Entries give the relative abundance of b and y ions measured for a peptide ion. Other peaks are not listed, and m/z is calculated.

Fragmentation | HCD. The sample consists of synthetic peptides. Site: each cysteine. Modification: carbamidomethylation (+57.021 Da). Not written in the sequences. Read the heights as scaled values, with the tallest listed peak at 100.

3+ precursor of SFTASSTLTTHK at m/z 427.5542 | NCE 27
147.113;15% [y1]
235.108;54% [b2]
243.637;7% [y4++]
284.172;32% [y2]
300.179;7% [y5++]
336.155;8% [b3]
350.703;8% [y6++]
385.219;35% [y3]
394.219;12% [y7++]
407.193;3% [b4]
437.735;46% [y8++]
473.254;31% [y9++]
486.267;93% [y4]
494.225;2% [b5]
523.777;47% [y10++]
597.312;3% [y11++]
599.351;48% [y5]
700.399;40% [y6]
787.431;38% [y7]
874.463;100% [y8]
945.500;13% [y9]

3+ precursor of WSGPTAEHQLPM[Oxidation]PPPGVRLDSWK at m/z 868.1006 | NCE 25
147.113;8% [y1]
274.119;9% [b2]
331.140;3% [b3]
333.192;3% [y2]
420.224;14% [y3]
529.293;5% [y9++]
554.265;4% [b10++]
577.819;11% [y10++]
600.278;2% [b6]
602.791;4% [b11++]
626.346;100% [y11++]
676.309;25% [b12++]
699.864;3% [y12++]
724.835;3% [b13++]
729.320;2% [b7]
748.390;36% [y13++]
804.932;9% [y14++]
850.398;2% [b16++]
866.379;4% [b8]
937.491;15% [y16++]
960.526;2% [y8]
994.438;6% [b9]
1002.012;10% [y17++]
1037.531;2% [y18++]
1057.579;14% [y9]
1088.054;2% [y19++]
1092.039;13% [b20++]
1107.522;30% [b10]
1135.555;4% [b21++]
1136.581;8% [y20++]
1154.632;21% [y10]
1165.092;24% [y21++]
1204.575;3% [b11]
1208.608;20% [y22++]
1228.594;4% [b22++]
1251.684;51% [y11]
1351.610;20% [b12]
1495.773;7% [y13]

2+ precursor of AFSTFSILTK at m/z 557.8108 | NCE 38
147.113;31% [y1]
219.113;97% [b2]
248.160;75% [y2]
306.145;12% [b3]
361.245;91% [y3]
474.329;28% [y4]
561.361;60% [y5]
708.429;63% [y6]
809.477;38% [y7]
896.509;100% [y8]

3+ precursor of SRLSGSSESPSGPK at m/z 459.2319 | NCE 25
147.113;14% [y1]
243.140;27% [y5++]
286.656;14% [y6++]
294.659;11% [b6++]
301.187;13% [y3]
338.175;8% [b7++]
438.209;15% [y9++]
485.272;79% [y5]
501.278;27% [b5]
538.254;28% [b11++]
572.304;100% [y6]
588.310;60% [b6]
675.342;34% [b7]
701.346;38% [y7]
788.378;16% [y8]
804.385;20% [b8]

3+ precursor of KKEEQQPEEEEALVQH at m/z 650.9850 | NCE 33
129.102;19% [b2++]
156.077;100% [y1]
248.648;2% [y4++]
257.197;8% [b2]
258.145;3% [b4++]
284.135;33% [y2]
322.174;8% [b5++]
383.204;39% [y3]
386.203;4% [b6++]
386.240;3% [b3]
434.730;5% [b7++]
496.288;24% [y4]
499.251;7% [b8++]
515.282;6% [b4]
563.772;6% [b9++]
567.325;22% [y5]
590.778;14% [y10++]
628.294;4% [b10++]
643.341;17% [b5]
692.815;5% [b11++]
696.367;14% [y6]
728.334;5% [b12++]
771.400;36% [b6]
784.876;2% [b13++]
825.410;10% [y7]
954.453;11% [y8]
997.495;3% [b8]
1083.495;4% [y9]
1126.537;2% [b9]
1180.548;5% [y10]
1255.580;1% [b10]

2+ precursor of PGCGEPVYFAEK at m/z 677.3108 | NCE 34
147.113;99% [y1]
155.081;79% [b2]
276.155;16% [y2]
315.112;54% [b3]
347.193;45% [y3]
372.134;12% [b4]
494.261;56% [y4]
501.176;67% [b5]
657.324;57% [y5]
697.297;38% [b7]
756.393;22% [y6]
853.445;100% [y7]
860.361;20% [b8]
982.488;13% [y8]
1039.510;28% [y9]
1199.540;19% [y10]
1256.562;44% [y11]

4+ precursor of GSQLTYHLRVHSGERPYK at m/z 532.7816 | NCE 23
145.061;8% [b2]
147.113;2% [y1]
273.119;7% [b3]
386.203;5% [b4]
418.717;2% [y7++]
447.918;2% [y11+++]
487.246;3% [y8++]
487.251;3% [b5]
493.604;5% [y12+++]
528.783;67% [b9++]
547.958;15% [y13+++]
581.641;68% [y14+++]
619.336;100% [y15+++]
646.847;1% [b11++]
661.338;4% [b17+++]
662.022;48% [y16+++]
671.373;1% [y11++]
739.902;1% [y12++]
783.395;1% [b14++]
836.426;1% [y7]

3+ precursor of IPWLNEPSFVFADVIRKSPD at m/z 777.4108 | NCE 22
211.144;37% [b2]
231.098;88% [y2]
397.223;26% [b3]
407.743;22% [y7++]
510.307;23% [b4]
789.420;51% [y14++]
910.963;72% [y16++]
967.505;48% [y17++]
1007.051;30% [b17++]
1050.568;40% [b18++]
1060.544;100% [y18++]

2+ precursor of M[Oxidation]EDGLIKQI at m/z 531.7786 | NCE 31
132.102;27% [y1]
260.160;44% [y2]
277.085;52% [b2]
388.255;100% [y3]
392.112;29% [b3]
402.202;4% [b7++]
449.134;37% [b4]
466.231;13% [b8++]
501.340;32% [y4]
562.218;60% [b5]
614.424;4% [y5]
671.445;24% [y6]
675.302;39% [b6]
786.472;41% [y7]
803.397;13% [b7]
915.515;14% [y8]
931.455;16% [b8]

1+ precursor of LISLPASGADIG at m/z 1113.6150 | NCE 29
189.123;1% [y2]
227.175;9% [b2]
304.150;1% [y3]
314.207;17% [b3]
375.187;1% [y4]
427.292;4% [b4]
432.209;1% [y5]
519.241;5% [y6]
524.344;1% [b5]
590.278;1% [y7]
595.381;3% [b6]
682.413;2% [b7]
687.331;100% [y8]
739.435;2% [b8]
800.415;8% [y9]
810.472;2% [b9]
887.447;2% [y10]
925.499;8% [b10]
1038.583;3% [b11]

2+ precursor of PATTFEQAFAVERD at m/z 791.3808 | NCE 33
169.097;100% [b2]
270.145;65% [b3]
290.146;27% [y2]
371.193;20% [b4]
419.188;27% [y3]
518.257;32% [y4]
518.261;32% [b5]
532.754;1% [y9++]
589.294;43% [y5]
647.304;9% [b6]
724.862;4% [b13++]
736.362;58% [y6]
775.362;9% [b7]
807.400;73% [y7]
846.399;6% [b8]
935.458;78% [y8]
993.468;3% [b9]
1064.501;95% [y9]
1064.505;95% [b10]
1211.569;71% [y10]
1312.617;51% [y11]
1413.664;53% [y12]
1484.702;22% [y13]

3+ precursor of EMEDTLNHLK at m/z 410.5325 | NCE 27
147.113;40% [y1]
199.132;2% [y3++]
256.153;10% [y4++]
260.197;33% [y2]
261.090;10% [b2]
312.695;32% [y5++]
363.219;75% [y6++]
397.256;34% [y3]
420.732;80% [y7++]
485.254;59% [y8++]
511.299;100% [y4]
550.774;11% [y9++]
606.208;1% [b5]
624.383;50% [y5]
725.430;33% [y6]
840.457;15% [y7]
969.500;3% [y8]

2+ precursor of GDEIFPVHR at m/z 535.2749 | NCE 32
173.056;26% [b2]
175.119;13% [y1]
254.653;9% [y4++]
302.098;56% [b3]
312.178;6% [y2]
328.187;9% [y5++]
384.729;1% [y6++]
411.246;4% [y3]
415.182;10% [b4]
449.251;2% [y7++]
506.764;1% [y8++]
508.299;100% [y4]
562.251;1% [b5]
655.367;75% [y5]
768.452;14% [y6]
897.494;4% [y7]